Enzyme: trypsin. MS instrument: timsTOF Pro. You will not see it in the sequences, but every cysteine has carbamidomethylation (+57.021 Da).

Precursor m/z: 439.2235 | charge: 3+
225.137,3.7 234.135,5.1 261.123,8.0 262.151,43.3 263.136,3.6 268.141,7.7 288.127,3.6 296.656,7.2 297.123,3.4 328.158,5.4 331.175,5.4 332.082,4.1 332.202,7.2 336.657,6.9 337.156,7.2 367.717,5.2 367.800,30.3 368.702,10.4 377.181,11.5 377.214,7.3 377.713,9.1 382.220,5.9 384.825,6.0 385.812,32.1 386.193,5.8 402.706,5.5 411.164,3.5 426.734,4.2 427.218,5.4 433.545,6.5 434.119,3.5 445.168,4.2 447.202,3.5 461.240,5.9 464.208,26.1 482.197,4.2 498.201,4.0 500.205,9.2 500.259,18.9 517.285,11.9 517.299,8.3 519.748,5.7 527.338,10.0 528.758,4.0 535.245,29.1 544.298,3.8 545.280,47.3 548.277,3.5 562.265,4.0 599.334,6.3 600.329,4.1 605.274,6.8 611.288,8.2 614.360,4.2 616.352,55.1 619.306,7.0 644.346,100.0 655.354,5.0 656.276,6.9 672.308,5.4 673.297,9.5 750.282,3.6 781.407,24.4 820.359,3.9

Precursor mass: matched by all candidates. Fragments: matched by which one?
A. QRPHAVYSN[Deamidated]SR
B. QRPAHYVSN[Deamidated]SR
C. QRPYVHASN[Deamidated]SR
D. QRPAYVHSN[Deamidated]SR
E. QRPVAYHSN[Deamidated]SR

It is C, QRPYVHASN[Deamidated]SR. The b and y ion matches total 5 for A, 5 for B, 12 for C, 5 for D and 5 for E.

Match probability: 98%
Assigned peaks: 261.123 (PY internal), 262.151 (y2), 268.141 (b2-NH3), 336.657 (y6²⁺), 377.181 (y3), 382.220 (b3), 386.193 (y7²⁺), 411.164 (HASN[Deamidated] internal), 426.734 (b7²⁺), 433.545 (prec-NH3³⁺), 461.240 (b8-H2O²⁺), 464.208 (y4), 517.285 (a4), 535.245 (y5), 545.280 (b4), 562.265 (b10-H2O²⁺), 616.352 (a5), 644.346 (b5), 672.308 (y6), 781.407 (b6)